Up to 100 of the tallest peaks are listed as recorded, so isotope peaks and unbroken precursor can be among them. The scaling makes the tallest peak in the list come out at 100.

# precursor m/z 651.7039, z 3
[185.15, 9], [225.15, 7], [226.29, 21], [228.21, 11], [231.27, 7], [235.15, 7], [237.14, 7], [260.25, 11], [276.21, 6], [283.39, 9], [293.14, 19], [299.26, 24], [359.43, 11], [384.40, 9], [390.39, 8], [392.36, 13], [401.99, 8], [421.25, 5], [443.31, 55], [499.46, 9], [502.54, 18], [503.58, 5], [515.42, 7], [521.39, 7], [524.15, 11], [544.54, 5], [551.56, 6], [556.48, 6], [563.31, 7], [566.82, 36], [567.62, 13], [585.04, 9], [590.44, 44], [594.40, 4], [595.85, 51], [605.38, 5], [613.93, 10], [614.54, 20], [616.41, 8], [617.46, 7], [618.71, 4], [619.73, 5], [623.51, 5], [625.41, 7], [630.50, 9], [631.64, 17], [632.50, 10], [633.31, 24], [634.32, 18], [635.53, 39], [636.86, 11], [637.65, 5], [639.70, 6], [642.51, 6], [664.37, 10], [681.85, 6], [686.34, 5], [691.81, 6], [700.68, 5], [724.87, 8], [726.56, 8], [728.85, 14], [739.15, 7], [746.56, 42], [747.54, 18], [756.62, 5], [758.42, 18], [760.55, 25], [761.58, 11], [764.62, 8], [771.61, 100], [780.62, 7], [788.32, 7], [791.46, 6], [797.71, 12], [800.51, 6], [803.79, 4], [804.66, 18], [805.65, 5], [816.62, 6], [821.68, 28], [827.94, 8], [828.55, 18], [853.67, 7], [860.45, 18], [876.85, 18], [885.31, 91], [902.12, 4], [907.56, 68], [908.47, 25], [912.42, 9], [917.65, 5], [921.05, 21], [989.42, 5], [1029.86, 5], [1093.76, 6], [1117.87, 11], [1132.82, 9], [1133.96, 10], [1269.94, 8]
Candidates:
- LANLSK[Carbamidomethyl]HPKFEEILTR, probability 65%
- LANLSKH[Carbamidomethyl]PKFEEILTR, probability 5%
Too few site-determining ions to place the modification firmly.
Observed mass: 1952.090 Da
Fragment annotation, assuming the first: 185.15: b2 | 276.21: y2 | 299.26: b3 | 384.40: a4 | 499.46: b5 | 502.54: y4 | 503.58: y4 13C | 524.15: b9²⁺ | 566.82: y9²⁺ | 590.44: y14³⁺ | 635.53: y10²⁺ | 726.56: b12²⁺ | 760.55: y6 | 761.58: y6 13C | 771.61: y12²⁺ | 821.68: b7 | 885.31: y14²⁺ | 907.56: y7 | 908.47: y7 13C | 1132.82: y9 | 1269.94: y10

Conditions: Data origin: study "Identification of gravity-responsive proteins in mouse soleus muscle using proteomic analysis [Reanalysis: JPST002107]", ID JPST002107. Derived from Mus musculus. Sample conditions: strain: C57BL/6J; material: soleus muscle; treatment: spaceflight. Enzyme: trypsin. Measurements were performed with LTQ Orbitrap Elite as the instrument. Fragments were measured at unit resolution, so match them within 0.5 m/z.